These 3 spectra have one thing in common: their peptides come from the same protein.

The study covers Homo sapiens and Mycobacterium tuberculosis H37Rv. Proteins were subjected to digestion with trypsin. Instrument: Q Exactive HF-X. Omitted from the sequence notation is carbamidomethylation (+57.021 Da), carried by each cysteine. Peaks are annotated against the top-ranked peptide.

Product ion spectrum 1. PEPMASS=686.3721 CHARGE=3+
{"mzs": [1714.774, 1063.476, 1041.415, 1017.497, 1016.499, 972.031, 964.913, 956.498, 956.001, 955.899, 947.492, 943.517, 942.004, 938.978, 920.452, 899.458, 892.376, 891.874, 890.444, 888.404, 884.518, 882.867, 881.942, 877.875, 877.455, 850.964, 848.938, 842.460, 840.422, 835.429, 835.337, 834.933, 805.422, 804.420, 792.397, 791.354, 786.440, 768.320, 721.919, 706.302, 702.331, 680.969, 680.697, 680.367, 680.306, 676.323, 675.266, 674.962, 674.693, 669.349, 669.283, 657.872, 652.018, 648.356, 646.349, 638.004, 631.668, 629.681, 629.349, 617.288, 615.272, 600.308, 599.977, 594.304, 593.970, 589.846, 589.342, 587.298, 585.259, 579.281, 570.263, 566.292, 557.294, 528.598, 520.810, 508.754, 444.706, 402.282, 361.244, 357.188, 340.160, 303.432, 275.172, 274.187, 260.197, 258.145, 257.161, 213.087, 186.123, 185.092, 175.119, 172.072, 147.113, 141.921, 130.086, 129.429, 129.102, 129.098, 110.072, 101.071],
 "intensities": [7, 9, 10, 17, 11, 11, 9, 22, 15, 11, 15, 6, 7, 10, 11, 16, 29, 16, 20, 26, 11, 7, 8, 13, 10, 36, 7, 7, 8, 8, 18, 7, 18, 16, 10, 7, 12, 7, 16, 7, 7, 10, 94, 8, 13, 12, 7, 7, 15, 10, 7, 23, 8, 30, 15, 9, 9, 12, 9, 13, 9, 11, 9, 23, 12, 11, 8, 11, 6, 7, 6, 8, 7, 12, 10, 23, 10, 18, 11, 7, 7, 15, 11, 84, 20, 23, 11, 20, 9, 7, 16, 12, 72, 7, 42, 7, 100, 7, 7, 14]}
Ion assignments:
Imm-Q	101.071
Imm-H	110.072
y1-H2O	129.102
y1-NH3	130.086
y1	147.113
b2	172.072
y2	260.197
b4-NH3	340.160
b4	357.188
y3	361.244
y9++	520.810
b10++	587.298
y10++	589.342
y10++ M+1	589.846
b6	615.272
y16+++	629.349
y16+++ M+1	629.681
y17+++	648.356
y11++	657.872
precursor-H2O+++	680.367
precursor-NH3+++	680.697
y12++	721.919
y13++	786.440
b14++	792.397
b15-NH3++	840.422
b15++	848.938
y14++	850.964
y8	884.518
b16-H2O++	890.444
b16++	899.458
y16++	943.517
b17-NH3++	947.492
b17++	956.001
b17++ M+1	956.498
y17++	972.031
Likeliest peptide: NGGKEEKHHRPGQQITLK (0.99)

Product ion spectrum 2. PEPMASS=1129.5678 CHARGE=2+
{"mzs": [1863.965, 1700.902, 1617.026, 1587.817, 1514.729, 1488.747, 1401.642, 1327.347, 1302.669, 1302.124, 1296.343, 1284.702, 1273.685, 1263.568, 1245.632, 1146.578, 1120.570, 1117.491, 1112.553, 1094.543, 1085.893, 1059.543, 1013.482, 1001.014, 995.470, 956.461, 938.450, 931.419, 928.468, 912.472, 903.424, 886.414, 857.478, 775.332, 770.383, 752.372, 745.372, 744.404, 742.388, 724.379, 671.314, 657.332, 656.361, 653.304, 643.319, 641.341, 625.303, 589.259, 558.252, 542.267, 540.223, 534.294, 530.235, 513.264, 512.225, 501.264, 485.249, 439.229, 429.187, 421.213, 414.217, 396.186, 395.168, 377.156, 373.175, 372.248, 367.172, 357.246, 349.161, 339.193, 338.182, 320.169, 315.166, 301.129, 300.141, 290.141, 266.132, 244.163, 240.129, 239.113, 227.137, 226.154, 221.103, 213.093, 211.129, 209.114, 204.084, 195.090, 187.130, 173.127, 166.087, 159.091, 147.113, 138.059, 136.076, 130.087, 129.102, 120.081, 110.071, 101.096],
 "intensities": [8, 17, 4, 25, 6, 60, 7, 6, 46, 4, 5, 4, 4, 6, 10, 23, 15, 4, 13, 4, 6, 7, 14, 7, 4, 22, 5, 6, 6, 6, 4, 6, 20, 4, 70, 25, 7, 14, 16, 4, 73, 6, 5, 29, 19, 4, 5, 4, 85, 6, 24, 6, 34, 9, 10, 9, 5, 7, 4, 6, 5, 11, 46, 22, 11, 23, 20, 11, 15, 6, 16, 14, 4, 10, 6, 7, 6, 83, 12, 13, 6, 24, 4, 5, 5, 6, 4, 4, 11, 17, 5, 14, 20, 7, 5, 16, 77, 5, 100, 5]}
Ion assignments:
Imm-H	110.071
y1-H2O	129.102
y1-NH3	130.087
Imm-Y	136.076
y1	147.113
Imm-W	159.091
y2-H2O	226.154
y2-NH3	227.137
y2	244.163
HY internal	301.129
GEK internal	315.166
a4	367.172
b4-H2O	377.156
b4	395.168
HYL internal	414.217
GAHY internal	429.187
AHYL internal	485.249
b5-H2O	540.223
y12-NH3++	643.319
b6-H2O	653.304
b6	671.314
a7	742.388
y6	744.404
b7-H2O	752.372
b7	770.383
a8	928.468
b8-H2O	938.450
b8	956.461
b9-H2O	995.470
y17++	1001.014
b9	1013.482
y9	1059.543
b10-H2O	1094.543
b10	1112.553
precursor-H2O++	1120.570
y10	1146.578
y12	1302.669
b13	1401.642
y13	1488.747
b14	1514.729
y14	1587.817
y15	1700.902
y16	1863.965
Likeliest peptide: EGAHYLVWGVSSDLWGEKPK (0.99)

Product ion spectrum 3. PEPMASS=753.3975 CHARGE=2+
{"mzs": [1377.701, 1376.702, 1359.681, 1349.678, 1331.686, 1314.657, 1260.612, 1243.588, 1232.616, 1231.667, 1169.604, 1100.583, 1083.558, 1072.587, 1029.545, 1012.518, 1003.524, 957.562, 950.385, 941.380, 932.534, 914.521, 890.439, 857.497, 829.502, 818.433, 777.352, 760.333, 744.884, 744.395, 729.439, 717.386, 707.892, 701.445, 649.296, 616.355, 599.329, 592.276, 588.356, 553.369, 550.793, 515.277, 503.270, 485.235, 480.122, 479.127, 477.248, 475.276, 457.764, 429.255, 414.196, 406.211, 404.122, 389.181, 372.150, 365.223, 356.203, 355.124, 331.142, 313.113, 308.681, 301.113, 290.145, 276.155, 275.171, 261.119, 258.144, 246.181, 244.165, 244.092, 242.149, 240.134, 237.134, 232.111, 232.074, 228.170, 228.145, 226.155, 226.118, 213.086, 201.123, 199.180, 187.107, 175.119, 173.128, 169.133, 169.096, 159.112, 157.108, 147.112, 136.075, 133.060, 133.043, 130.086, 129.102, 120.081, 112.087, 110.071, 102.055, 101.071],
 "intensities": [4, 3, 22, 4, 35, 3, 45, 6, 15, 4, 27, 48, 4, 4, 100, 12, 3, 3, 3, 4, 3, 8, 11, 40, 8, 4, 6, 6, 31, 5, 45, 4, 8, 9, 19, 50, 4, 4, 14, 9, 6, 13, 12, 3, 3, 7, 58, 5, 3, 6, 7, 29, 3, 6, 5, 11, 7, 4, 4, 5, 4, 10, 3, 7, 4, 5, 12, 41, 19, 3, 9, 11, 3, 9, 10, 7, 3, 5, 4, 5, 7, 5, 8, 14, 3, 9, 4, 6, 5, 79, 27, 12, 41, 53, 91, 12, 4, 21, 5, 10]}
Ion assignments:
Imm-Q	101.071
Imm-R-NH3	112.087
Imm-F	120.081
y1-H2O	129.102
y1-NH3	130.086
Imm-C(cam)	133.043
y1	147.112
b2	228.145
y2-H2O	228.170
AC internal	232.074
LQ internal	242.149
GDA internal	244.092
y2	246.181
QGD internal	301.113
ACV internal	331.142
b3	356.203
b6++	365.223
QGDA internal	372.150
y7++	389.181
GDAC internal	404.122
y3	406.211
LQGD internal	414.196
b7++	429.255
b8++	457.764
a4	475.276
y4	477.248
b4	503.270
b9++	515.277
b10++	550.793
a5	588.356
y5	592.276
b5-NH3	599.329
b5	616.355
y6	649.296
a6	701.445
b6	729.439
precursor-H2O++	744.395
precursor-NH3++	744.884
y7-NH3	760.333
y7	777.352
a7	829.502
b7	857.497
y8	890.439
b8	914.521
y9	1003.524
b9-NH3	1012.518
b9	1029.545
a10	1072.587
b10-NH3	1083.558
b10	1100.583
a11	1232.616
b11-NH3	1243.588
b11	1260.612
y12-H2O	1331.686
y12	1349.678
b12	1359.681
Likeliest peptide: RAQFILQGDACVK (0.99)

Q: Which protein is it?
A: Complement C3 (C3, Q2UVX4, Bos taurus).